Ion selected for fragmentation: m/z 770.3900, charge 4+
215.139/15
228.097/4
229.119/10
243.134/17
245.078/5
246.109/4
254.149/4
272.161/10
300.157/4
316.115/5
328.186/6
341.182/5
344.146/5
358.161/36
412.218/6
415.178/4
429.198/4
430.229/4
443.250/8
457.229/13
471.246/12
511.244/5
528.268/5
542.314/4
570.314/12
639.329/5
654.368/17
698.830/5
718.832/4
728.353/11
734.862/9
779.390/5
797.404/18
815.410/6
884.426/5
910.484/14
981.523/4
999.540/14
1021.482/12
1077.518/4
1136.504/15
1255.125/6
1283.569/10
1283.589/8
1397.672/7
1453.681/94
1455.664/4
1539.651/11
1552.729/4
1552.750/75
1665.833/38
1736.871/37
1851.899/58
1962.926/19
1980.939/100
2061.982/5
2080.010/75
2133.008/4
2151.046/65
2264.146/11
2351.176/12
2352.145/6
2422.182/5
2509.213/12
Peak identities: 1980.939: y17, 1453.681: y12, 1552.750: y13, 2080.010: y18, 2151.046: y19, 1851.899: y16, 1665.833: y14, 1736.871: y15, 358.161: b3, 1962.926: y17-H2O, 797.404: b8-H2O, 243.134: b2, 654.368: y5, 215.139: a2, 1136.504: y9, 910.484: b9-H2O, 999.540: b10, 457.229: int. EDLV, 1021.482: y8, 570.314: b5, 471.246: b4, 2351.176: y21, 2509.213: y23, 2264.146: y20, 1283.569: y10, 272.161: int. ASL, 229.119: int. DL, 443.250: a4, 815.410: b8, 1255.125: y23^2, 328.186: int. DLV, 2422.182: y22, 245.078: int. ED, 698.830: y11^2, 884.426: y7, 316.115: int. EDA, 511.244: y8^2, 639.329: b6-H2O, 2061.982: y18-H2O, 344.146: int. VED, 300.157: int. AVE, 542.314: a5, 718.832: y12-NH3^2, 228.097: int. SAS-H2O, 246.109: int. SAS, 254.149: int. ASL-H2O, 429.198: int. EDAL, 981.523: b10-H2O
Matches:
* IEDLVSASLAVEDALVGLFDHS(fo)DHTLQR [high]
Mods: formylation on S22 | Theoretical neutral mass: 3077.5306 Da | Backbone bonds with an ion: 21 of 27 | Measured neutral mass: 3077.531 Da

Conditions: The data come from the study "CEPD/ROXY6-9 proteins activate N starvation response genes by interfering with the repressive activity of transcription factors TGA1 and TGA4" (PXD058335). In terms of species, the sample is from Arabidopsis thaliana. Experimental condition: strain: Col-0; material: root; treatment: biotin 150 µM, 1 h; extract: streptavidin pull-down of biotinylated proteins. The proteins underwent trypsin digestion. Run on Q Exactive HF. Peaks come from MaxQuant's processed lists, in which most multiply charged fragments are given as 1+.